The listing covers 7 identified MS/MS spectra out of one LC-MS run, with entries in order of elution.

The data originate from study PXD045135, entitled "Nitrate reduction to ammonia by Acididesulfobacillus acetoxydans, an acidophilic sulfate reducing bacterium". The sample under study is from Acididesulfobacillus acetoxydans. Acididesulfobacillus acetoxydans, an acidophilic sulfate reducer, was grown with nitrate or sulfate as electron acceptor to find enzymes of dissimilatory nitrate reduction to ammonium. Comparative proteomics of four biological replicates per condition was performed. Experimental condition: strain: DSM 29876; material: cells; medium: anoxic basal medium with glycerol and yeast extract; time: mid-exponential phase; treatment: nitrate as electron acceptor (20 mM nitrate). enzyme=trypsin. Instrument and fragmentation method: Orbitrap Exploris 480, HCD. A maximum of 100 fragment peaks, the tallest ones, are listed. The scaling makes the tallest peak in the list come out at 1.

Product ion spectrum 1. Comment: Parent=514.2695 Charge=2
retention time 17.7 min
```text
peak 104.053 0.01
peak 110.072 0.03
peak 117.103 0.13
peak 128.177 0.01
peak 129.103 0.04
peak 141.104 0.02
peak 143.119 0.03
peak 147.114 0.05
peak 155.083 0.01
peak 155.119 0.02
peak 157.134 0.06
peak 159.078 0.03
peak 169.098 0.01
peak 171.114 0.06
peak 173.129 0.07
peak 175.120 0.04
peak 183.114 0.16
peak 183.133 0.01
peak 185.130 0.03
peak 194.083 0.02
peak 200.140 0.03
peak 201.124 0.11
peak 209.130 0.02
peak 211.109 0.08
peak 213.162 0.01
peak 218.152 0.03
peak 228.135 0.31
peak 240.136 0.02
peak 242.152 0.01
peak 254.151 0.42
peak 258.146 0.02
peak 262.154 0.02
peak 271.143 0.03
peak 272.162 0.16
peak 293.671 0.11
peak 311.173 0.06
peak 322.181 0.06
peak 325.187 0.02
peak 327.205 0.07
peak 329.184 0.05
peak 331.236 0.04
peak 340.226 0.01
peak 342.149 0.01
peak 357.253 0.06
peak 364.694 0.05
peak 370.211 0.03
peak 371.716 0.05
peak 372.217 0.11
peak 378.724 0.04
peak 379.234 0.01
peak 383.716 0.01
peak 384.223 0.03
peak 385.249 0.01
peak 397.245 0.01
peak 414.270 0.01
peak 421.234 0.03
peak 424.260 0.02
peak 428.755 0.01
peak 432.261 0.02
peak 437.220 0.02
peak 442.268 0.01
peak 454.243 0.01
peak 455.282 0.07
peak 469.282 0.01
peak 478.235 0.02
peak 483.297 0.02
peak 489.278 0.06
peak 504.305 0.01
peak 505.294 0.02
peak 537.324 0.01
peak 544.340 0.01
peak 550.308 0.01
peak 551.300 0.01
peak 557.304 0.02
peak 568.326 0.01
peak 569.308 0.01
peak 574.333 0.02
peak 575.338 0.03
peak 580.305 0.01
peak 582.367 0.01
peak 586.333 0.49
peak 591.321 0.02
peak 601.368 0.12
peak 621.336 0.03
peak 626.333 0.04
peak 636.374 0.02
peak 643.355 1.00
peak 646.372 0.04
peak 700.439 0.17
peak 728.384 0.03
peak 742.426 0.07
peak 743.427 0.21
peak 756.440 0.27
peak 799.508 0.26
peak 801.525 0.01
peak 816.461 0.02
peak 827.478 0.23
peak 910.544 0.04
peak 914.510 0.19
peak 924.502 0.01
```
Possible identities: {"DALHLAMEK": 0.90}
Peak identities: 272.162 -> a3, 311.173 -> b6++, 147.114 -> y1, 364.694 -> y6++, 129.103 -> y1-H2O, 159.078 -> a2, 110.072 -> immonium H, 728.384 -> y6, 421.234 -> y7++, 621.336 -> b6, 591.321 -> y5, 258.146 -> y2-H2O, 478.235 -> y4, 437.220 -> b4, 104.053 -> immonium M, 550.308 -> b5
Further peaks fit a co-eluting peptide: LSALGPGGLSR, charge 2, m/z 514.30; its peaks: 175.120 -> y1, 201.124 -> b2, 262.154 -> y2, 385.249 -> b4, 432.261 -> y4, 442.268 -> b5, 489.278 -> y5, 586.333 -> y6, 643.355 -> y7, 756.440 -> y8, 827.478 -> y9, 914.510 -> y10

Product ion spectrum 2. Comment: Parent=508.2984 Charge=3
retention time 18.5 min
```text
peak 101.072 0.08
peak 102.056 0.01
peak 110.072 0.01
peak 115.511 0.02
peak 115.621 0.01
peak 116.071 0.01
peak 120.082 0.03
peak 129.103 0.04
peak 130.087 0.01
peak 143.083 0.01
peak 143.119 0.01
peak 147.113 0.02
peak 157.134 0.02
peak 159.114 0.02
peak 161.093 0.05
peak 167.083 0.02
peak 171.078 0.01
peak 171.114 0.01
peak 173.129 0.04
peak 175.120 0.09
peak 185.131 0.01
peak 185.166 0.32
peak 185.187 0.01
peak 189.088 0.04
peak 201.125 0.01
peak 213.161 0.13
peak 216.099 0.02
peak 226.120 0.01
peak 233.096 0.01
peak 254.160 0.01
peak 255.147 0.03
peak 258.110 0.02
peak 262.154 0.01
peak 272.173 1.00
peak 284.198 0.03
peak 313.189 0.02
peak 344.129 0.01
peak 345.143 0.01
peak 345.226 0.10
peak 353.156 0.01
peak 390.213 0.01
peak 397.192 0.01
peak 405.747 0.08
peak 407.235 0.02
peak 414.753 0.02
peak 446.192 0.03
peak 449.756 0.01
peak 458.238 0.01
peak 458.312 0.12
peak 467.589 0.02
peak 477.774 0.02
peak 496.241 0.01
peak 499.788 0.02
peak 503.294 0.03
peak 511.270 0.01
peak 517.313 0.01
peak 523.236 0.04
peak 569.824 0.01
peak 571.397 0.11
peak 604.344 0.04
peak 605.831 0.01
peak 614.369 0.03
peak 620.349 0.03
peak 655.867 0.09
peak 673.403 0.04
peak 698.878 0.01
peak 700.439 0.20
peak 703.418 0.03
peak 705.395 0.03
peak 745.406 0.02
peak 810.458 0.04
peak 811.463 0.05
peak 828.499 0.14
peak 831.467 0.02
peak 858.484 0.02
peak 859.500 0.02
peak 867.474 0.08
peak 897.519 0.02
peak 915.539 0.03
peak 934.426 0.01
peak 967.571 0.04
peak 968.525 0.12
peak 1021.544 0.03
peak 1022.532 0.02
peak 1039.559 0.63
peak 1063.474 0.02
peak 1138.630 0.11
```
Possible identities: {"IVATGPQISLRDPR": 0.90}
Peak identities: 272.173 -> y2, 185.166 -> a2, 213.161 -> b2, 1138.630 -> y10, 175.120 -> y1, 655.867 -> y12++, 101.072 -> immonium Q, 705.395 -> y13++, 620.349 -> y11++, 284.198 -> b3, 255.147 -> y2-NH3, 254.160 -> y2-H2O, 569.824 -> y10++
Further peaks fit a co-eluting peptide: GASVSAGHLMPTQLR, charge 3, m/z 508.94; its peaks: 216.099 -> b3, 517.313 -> y4, 614.369 -> y5, 745.406 -> y6

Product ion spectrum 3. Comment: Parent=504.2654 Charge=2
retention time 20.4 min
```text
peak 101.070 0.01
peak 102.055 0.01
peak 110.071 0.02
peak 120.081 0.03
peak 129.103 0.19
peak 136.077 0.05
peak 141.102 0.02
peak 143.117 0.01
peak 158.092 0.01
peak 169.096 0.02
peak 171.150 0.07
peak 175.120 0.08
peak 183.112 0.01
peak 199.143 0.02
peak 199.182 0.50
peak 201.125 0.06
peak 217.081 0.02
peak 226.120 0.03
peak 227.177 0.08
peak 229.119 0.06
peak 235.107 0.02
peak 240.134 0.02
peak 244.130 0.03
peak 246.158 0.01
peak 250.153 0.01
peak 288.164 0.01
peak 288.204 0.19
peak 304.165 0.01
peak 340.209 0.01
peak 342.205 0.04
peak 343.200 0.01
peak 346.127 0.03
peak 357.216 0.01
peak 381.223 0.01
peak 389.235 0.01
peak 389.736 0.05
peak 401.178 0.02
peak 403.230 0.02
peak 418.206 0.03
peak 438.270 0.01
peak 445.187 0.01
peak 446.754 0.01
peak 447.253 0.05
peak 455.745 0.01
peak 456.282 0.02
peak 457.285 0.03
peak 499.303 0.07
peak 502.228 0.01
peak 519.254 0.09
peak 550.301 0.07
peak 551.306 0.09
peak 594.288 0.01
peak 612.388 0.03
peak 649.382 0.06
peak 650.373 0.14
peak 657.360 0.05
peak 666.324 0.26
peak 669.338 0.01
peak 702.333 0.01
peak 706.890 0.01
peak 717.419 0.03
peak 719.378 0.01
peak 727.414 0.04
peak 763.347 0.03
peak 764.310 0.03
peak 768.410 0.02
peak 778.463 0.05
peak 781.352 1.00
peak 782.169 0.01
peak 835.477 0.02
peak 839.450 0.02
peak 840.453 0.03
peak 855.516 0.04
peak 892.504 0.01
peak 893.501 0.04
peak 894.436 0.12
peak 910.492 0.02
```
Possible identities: {"LIDFTNER": 0.99}
Peak identities: 781.352 -> y6, 199.182 -> a2, 666.324 -> y5, 894.436 -> y7, 519.254 -> y4, 227.177 -> b2, 175.120 -> y1, 342.205 -> b3, 120.081 -> immonium F, 763.347 -> y6-H2O, 418.206 -> y3, 401.178 -> y3-NH3, 502.228 -> y4-NH3, 102.055 -> immonium E, 158.092 -> y1-NH3, 304.165 -> y2
Further peaks fit a co-eluting peptide: LDKVFDLR, charge 2, m/z 503.29; its peaks: 229.119 -> b2, 288.204 -> y2, 357.216 -> b3, 403.230 -> y3, 456.282 -> b4, 550.301 -> y4

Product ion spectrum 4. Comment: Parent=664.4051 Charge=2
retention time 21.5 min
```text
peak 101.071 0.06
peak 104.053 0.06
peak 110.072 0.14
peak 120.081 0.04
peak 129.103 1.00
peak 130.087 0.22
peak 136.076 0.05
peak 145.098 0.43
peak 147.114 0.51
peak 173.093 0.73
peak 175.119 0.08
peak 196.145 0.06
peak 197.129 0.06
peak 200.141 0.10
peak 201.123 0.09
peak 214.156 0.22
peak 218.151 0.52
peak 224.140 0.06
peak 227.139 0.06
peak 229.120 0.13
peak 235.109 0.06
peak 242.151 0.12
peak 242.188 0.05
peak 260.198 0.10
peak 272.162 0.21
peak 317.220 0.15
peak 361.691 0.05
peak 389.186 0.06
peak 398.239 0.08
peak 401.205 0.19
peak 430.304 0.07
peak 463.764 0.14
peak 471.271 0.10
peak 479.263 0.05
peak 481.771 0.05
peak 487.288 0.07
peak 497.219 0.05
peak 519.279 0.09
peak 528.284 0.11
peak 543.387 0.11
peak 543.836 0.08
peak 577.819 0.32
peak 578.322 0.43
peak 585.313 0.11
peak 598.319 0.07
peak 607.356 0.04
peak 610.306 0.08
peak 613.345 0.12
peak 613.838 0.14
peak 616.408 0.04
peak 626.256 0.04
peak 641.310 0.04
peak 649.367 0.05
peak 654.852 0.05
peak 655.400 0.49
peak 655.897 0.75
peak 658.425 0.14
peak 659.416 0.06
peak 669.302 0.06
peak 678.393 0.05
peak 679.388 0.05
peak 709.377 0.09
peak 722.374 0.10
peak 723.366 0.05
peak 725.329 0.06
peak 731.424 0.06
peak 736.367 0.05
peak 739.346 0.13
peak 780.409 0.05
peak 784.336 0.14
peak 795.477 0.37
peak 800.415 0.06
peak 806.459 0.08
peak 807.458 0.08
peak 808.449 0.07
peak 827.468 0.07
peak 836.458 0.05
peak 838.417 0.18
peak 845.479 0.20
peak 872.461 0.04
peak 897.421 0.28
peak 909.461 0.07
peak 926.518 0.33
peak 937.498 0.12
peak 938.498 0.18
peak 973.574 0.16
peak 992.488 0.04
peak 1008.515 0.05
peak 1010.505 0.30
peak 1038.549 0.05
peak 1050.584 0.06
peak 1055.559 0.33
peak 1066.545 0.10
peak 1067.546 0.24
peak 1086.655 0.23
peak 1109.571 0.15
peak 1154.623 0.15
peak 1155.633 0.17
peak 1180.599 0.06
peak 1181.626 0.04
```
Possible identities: {"QILKNDLTAALK": 0.99}
Peak identities: 129.103 -> y1-H2O, 655.897 -> parent-NH3++, 147.114 -> y1, 655.400 -> parent-H2O++, 926.518 -> b8, 1086.655 -> y10, 130.087 -> y1-NH3, 214.156 -> a2, 845.479 -> y8, 401.205 -> int(DLTA), 973.574 -> y9, 463.764 -> b8++, 242.151 -> b2, 260.198 -> y2, 543.836 -> y10++, 487.288 -> y9++, 827.468 -> y8-H2O, 808.449 -> b7-NH3, 224.140 -> b2-H2O, 1050.584 -> b10-H2O, 731.424 -> y7, 101.071 -> a1, 242.188 -> y2-H2O, 616.408 -> y6
Further peaks fit a co-eluting peptide: MKEMQAYIGVR, charge 2, m/z 663.34; its peaks: 175.119 -> y1, 389.186 -> b3, 607.356 -> y5, 678.393 -> y6, 806.459 -> y7, 937.498 -> y8, 1066.545 -> y9

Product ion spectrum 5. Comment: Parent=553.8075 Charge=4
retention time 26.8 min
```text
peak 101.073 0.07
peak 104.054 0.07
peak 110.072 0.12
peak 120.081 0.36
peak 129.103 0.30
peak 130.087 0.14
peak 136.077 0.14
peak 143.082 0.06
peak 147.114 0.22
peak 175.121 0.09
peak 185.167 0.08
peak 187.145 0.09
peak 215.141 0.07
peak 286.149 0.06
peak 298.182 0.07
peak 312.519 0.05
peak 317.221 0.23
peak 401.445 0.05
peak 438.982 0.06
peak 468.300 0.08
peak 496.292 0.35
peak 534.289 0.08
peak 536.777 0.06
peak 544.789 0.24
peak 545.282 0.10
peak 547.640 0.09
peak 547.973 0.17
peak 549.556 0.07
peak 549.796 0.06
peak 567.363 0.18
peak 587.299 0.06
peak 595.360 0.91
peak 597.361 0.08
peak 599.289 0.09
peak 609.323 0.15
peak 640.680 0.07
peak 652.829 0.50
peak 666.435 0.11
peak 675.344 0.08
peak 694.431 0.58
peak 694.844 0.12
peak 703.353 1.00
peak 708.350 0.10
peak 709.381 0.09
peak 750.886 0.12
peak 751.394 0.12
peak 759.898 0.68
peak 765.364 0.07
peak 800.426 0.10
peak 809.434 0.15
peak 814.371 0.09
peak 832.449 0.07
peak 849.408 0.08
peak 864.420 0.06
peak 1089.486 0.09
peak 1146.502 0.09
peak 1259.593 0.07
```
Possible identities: {"ERPLVVLTSNGERELSDGLK": 0.90}
Peak identities: 703.353 -> y13++, 595.360 -> b5, 759.898 -> y14++, 694.431 -> b6, 652.829 -> y12++, 496.292 -> b4, 129.103 -> y1-H2O, 317.221 -> y3, 147.114 -> y1, 567.363 -> a5, 809.434 -> y15++, 130.087 -> y1-NH3, 751.394 -> y14-H2O++ iso1, 694.844 -> y13-NH3++, 750.886 -> y14-H2O++, 666.435 -> a6, 800.426 -> y15-H2O++, 187.145 -> int(LT-CO), 468.300 -> a4, 298.182 -> b5++, 549.556 -> parent-NH3++++, 215.141 -> int(LT)

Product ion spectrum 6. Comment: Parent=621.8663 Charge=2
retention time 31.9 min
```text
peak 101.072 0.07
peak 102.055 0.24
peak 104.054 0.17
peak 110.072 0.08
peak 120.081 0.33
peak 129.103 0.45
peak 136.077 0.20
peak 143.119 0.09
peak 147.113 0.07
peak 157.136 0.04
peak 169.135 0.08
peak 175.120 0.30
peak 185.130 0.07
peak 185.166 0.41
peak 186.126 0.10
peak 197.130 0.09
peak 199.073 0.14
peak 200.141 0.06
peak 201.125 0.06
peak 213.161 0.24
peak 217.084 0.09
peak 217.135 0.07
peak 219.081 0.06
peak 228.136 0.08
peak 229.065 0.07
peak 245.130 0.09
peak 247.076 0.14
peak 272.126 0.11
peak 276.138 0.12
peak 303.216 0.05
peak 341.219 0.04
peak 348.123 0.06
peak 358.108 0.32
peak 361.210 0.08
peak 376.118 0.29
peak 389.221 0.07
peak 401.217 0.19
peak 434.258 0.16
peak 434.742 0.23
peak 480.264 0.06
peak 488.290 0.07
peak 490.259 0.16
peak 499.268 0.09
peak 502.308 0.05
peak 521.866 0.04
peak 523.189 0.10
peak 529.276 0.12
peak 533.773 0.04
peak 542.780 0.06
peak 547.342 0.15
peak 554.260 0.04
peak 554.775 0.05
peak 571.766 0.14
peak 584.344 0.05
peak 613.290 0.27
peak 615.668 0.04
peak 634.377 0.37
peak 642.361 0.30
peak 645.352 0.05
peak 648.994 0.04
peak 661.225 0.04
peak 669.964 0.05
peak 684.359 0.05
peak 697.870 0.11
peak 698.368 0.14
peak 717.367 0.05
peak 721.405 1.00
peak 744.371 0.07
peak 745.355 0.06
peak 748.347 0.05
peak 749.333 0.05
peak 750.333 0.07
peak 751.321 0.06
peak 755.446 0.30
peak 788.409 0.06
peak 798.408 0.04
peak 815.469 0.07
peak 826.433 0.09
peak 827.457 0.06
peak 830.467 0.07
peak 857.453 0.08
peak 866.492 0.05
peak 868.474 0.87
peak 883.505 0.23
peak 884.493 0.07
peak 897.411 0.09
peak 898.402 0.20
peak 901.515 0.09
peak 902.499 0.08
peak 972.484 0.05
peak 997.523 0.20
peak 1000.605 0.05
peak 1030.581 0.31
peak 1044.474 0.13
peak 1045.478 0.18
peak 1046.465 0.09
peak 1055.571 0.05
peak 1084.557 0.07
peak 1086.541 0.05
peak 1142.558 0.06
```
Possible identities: {"VLFQILQPER": 0.99}
Peak identities: 185.166 -> a2, 120.081 -> immonium F, 1030.581 -> y8, 755.446 -> y6, 642.361 -> y5, 175.120 -> y1, 102.055 -> immonium E, 213.161 -> b2, 883.505 -> y7, 401.217 -> y3, 529.276 -> y4, 101.072 -> immonium Q, 488.290 -> b4, 389.221 -> int(LFQ), 584.344 -> b5-NH3, 502.308 -> int(LFQI)

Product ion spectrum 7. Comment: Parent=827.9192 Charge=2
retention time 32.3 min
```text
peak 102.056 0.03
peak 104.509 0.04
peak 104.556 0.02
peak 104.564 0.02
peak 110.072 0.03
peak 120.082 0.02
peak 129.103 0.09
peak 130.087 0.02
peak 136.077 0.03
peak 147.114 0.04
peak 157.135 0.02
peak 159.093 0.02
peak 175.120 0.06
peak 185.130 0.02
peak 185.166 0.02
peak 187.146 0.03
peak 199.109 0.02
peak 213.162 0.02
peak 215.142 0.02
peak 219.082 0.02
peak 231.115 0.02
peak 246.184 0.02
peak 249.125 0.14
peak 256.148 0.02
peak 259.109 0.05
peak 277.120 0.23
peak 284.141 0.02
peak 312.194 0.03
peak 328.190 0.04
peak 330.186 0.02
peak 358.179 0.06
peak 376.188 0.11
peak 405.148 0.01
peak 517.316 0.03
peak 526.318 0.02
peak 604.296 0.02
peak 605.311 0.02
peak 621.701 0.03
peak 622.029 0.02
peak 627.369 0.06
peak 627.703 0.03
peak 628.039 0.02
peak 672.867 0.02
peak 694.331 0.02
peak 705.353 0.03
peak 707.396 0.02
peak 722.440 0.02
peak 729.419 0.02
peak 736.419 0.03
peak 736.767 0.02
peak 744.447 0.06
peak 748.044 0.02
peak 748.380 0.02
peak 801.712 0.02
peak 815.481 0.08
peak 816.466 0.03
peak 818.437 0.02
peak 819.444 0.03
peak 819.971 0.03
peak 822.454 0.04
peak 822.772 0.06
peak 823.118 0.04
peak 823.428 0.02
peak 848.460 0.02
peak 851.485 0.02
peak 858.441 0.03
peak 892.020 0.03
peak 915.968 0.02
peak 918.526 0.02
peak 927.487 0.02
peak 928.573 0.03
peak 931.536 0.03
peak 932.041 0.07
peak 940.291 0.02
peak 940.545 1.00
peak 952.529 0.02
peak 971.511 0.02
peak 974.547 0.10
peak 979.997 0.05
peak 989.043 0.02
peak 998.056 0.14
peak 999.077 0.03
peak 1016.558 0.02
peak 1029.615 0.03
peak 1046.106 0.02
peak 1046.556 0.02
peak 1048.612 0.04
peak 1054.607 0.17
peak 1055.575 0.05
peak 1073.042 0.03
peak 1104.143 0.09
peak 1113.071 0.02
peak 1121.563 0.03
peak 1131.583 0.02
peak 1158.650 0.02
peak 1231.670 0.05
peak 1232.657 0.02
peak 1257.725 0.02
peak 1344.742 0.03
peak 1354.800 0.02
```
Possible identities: {"M[Oxidation]AGEYLPAVFQVSAR": 0.90}
Peak identities: 974.547 -> y9, 175.120 -> y1, 136.077 -> immonium Y, 102.056 -> immonium E, 120.082 -> immonium F, 707.396 -> y6, 219.082 -> b2, 405.148 -> b4
Further peaks fit a co-eluting peptide: LTPDDKEFVLAWAHQAGGDKDVVITENDVK, charge 4, m/z 828.42; its peaks: 147.114 -> y1, 215.142 -> b2, 246.184 -> y2, 312.194 -> b3, 604.296 -> y5, 705.353 -> y6, 818.437 -> y7